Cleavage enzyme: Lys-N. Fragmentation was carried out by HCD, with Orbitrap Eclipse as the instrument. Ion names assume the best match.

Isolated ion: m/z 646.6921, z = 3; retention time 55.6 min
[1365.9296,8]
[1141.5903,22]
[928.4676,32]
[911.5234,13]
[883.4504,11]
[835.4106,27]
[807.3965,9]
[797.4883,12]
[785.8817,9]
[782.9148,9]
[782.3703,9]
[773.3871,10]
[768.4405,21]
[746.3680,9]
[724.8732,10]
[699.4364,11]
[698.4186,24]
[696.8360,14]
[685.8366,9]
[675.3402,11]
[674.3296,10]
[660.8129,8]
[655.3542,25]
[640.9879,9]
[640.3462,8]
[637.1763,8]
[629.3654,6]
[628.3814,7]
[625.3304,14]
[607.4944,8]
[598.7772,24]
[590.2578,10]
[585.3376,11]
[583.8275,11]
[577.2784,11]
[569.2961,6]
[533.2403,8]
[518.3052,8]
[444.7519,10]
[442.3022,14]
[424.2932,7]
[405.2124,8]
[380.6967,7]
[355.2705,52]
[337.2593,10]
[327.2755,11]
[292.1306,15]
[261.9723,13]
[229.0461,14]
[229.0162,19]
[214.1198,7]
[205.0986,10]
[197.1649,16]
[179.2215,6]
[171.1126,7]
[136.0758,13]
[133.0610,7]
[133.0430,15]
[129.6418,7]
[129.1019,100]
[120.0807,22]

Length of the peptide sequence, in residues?
17 residues in total.

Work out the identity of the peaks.
b2-H2O++ = 120.0807, y1-H2O = 129.1019, immonium C(cam) = 133.0430, b5 = 585.3376, y6 = 655.3542, b6 = 698.4186, y7 = 768.4405, b14++ = 782.9148, b7 = 797.4883, b8 = 911.5234, y8 = 928.4676, y10 = 1141.5903

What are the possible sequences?
KQLTNLVNVC(cam)LGSHINK [high]

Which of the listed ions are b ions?
b5, b6, b7, b8 and b14.

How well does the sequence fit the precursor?
Calculated m/z: 646.6912; error: +1.4 ppm.

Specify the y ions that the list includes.
y6, y7, y8 and y10.

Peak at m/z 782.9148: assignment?
m/z 782.9148 is due to b14++, that is, the first 14 residues (KQLTNLVNVCLGSH), charge 2+.